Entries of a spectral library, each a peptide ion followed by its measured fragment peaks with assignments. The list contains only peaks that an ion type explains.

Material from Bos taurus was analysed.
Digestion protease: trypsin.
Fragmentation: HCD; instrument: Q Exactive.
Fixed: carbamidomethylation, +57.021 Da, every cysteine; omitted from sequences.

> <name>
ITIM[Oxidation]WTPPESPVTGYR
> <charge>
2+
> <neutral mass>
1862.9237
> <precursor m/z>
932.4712
# m/e	relative abundance	annotation
175.119	3	y1
201.123	3	int. VT
215.139	4	b2
261.127	7	int. IM[Oxidation]
306.125	3	int. M[Oxidation]W-CO
310.213	7	b3-H2O
334.123	5	int. M[Oxidation]W
338.184	3	y2
344.162	3	int. TIM[Oxidation]-H2O
362.171	6	int. TIM[Oxidation]
413.204	7	int. ESPV
475.256	6	b4
548.250	5	int. TIM[Oxidation]W
551.778	11	y10^2
744.378	6	b6-H2O
762.375	4	b6
779.398	4	y7
1005.490	9	y9
1102.553	100	y10
1203.602	21	y11
1389.664	8	y12
1390.675	11	y12 13C
Confidence: very strong, 99%

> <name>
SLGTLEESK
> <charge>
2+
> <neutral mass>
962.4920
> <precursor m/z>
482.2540
# m/e	relative abundance	annotation
147.113	23	y1
173.129	100	a2
201.124	26	b2
216.135	4	y2-H2O
234.145	7	y2
240.133	4	b3-H2O
258.145	9	b3
341.181	4	b4-H2O
345.180	5	y3-H2O
363.188	4	y3
373.187	4	y7-H2O^2
473.745	5	p-NH3^2
492.232	7	y4
605.309	8	y5
688.358	8	y6-H2O
706.362	7	y6
745.369	8	y7-H2O
763.384	58	y7
Confidence: very strong, 99%